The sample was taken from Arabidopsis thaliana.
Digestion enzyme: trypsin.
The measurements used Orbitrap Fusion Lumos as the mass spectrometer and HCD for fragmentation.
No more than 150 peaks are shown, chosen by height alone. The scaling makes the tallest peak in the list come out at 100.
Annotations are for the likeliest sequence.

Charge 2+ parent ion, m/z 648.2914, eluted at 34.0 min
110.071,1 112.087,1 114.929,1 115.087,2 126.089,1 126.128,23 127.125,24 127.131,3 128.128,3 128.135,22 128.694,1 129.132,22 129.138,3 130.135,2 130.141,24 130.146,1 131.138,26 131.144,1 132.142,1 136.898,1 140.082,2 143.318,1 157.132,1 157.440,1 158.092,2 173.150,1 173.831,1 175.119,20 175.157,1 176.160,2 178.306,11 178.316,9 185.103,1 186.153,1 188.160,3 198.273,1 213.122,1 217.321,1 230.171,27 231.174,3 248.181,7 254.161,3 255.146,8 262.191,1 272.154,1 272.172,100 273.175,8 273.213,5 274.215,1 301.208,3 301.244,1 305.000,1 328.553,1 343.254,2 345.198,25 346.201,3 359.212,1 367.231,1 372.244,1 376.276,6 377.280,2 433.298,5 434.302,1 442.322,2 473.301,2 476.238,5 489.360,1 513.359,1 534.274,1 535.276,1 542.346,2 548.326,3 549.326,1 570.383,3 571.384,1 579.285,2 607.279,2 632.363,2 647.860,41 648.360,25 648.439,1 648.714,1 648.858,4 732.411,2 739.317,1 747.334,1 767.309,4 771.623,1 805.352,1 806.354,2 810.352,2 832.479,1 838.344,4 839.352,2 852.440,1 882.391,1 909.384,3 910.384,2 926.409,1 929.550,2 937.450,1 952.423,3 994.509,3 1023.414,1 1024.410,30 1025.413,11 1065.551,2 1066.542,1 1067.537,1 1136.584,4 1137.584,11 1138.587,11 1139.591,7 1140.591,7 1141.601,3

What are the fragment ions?
112.087 is immonium R-NH3 | 126.128 is reporter | 127.125 is reporter | 127.131 is reporter | 128.128 is reporter | 128.135 is reporter | 129.132 is reporter | 129.138 is reporter | 130.135 is reporter | 130.141 is reporter | 130.146 is reporter | 131.138 is reporter | 131.144 is reporter | 132.142 is reporter isotope | 158.092 is y(1)-NH3 | 175.119 is y(1) | 230.171 is tag ion | 231.174 is tag ion isotope | 254.161 is y(2)-H2O | 255.146 is y(2)-NH3 | 272.172 is y(2) | 273.175 is y(2) isotope | 345.198 is b(1) | 346.201 is b(1) isotope | 476.238 is b(2) | 579.285 is a(3) | 607.279 is b(3) | 739.317 is a(4) | 767.309 is b(4) | 810.352 is a(5) | 838.344 is b(5) | 839.352 is b(5) isotope | 909.384 is b(6) | 910.384 is b(6) isotope | 1024.410 is b(7) | 1025.413 is b(7) isotope

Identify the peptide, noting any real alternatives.
* (tmt)-N(deam)MMC(cam)AADPR (confidence 99%)

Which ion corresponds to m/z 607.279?
Peak m/z 607.279 -> b(3): the first 3 residues (NMM), charge 1+.

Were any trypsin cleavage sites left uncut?
None.

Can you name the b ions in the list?
b1, b2, b3, b4, b5, b6 and b7.